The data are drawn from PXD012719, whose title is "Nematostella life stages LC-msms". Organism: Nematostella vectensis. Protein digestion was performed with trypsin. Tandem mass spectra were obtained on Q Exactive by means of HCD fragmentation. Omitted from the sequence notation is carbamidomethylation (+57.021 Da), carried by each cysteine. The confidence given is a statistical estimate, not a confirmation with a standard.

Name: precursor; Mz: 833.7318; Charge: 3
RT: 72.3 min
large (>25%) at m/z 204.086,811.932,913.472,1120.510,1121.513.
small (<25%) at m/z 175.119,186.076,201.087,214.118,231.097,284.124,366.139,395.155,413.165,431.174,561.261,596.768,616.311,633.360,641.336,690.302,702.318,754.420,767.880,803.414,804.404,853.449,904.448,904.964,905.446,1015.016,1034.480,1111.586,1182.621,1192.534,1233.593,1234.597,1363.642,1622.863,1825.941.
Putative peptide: VNLN(HexNAc2Hex2Fuc1)ASNGVLHELSR - fairly high
Chemical formula: C102H171N25O47; Precursor mass error: -0.9 ppm; Explained intensity: 49%; Bonds covered: 6 of 14; Precursor neutral mass: 2498.174 Da; Order not fixed by the main ion series: V1-N2, L3-N4, S6-V9, H11-S14
Marked peaks:
y1: 175.12
ox HexNAc-H2O: 186.08
ox HexNAc: 204.09
b2: 214.12
ox HexHexNAc: 366.14
b12-NH3++: 616.31
y5: 641.34
y6: 754.42
Y0++: 811.93
Y1++: 913.47
Y2++: 1015.02
y10: 1111.59
y11: 1182.62
Y0: 1622.86
Y1: 1825.94